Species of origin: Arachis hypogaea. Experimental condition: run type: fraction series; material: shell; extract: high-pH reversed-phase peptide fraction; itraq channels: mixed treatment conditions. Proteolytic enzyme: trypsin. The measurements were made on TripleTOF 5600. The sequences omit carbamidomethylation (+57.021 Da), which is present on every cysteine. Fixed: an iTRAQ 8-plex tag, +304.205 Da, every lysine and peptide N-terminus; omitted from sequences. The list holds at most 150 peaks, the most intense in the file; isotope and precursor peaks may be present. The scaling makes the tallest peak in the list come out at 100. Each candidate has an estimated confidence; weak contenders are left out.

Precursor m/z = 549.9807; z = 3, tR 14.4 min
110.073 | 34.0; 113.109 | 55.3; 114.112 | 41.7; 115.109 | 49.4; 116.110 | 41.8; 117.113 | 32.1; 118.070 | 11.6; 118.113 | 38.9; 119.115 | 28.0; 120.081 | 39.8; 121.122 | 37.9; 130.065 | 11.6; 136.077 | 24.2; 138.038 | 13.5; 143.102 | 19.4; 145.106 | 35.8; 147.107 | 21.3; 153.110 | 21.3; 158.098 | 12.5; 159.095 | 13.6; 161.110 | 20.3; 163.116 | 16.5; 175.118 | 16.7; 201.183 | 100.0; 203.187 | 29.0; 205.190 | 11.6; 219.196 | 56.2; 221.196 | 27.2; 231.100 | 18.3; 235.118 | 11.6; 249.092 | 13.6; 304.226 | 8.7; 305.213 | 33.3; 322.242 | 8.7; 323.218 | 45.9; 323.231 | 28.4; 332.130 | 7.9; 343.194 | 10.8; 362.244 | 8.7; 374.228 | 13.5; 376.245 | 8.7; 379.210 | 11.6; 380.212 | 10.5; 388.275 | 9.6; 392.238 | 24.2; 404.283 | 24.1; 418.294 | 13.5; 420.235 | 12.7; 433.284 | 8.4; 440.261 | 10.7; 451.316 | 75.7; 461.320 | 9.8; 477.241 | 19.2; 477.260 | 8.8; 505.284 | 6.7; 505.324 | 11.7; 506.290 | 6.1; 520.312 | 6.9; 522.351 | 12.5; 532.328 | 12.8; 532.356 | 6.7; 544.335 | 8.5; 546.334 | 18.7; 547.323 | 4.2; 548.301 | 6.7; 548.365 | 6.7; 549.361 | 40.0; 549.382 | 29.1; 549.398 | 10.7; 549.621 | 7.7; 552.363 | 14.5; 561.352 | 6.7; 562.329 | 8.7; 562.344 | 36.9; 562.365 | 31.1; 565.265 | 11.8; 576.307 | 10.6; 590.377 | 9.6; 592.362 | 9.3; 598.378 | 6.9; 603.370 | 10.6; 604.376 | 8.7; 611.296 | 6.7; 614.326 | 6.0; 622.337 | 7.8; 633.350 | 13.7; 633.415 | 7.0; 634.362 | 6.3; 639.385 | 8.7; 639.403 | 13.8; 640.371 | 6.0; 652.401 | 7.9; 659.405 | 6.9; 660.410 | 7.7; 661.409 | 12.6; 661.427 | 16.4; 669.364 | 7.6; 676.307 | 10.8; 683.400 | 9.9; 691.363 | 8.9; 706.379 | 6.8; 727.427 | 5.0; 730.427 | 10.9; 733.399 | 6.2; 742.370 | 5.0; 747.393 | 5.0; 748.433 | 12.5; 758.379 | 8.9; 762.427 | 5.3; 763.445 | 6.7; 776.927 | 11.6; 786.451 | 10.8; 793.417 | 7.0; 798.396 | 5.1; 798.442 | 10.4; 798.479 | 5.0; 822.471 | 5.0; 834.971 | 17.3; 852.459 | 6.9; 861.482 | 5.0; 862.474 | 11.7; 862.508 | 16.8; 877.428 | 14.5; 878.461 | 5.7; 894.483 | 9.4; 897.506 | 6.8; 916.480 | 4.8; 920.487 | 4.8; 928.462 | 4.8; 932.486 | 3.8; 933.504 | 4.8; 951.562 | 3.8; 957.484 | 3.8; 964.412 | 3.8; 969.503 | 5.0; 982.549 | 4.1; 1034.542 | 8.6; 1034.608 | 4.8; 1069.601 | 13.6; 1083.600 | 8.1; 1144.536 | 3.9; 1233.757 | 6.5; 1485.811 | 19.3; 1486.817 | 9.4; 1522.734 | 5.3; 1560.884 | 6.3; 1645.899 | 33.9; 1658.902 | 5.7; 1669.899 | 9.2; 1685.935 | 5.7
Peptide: SIGVSNFSTK
Confidence: secure
Runners-up: -
Chemical formula: C59[13C]14H122N18[15N]2O22; Calculated mass: 1646.9453 Da; Mass error: -15.2 ppm; Explained intensity: 28%; Cleavages seen: 9 of 9; Measured neutral mass: 1646.920 Da
Labelled peaks: 451.316 y1, 552.363 y2, 639.403 y3, 786.451 y4, 392.238 b1, 505.324 b2, 562.344 b3, 661.427 b4, 748.433 b5, 862.508 b6, 1069.601 y7-NH3, 544.335 b3-H2O, 730.427 b5-H2O, 305.213 tag ion, 113.109 reporter, 114.112 reporter, 115.109 reporter, 116.110 reporter, 117.113 reporter, 118.113 reporter, 119.115 reporter, 121.122 reporter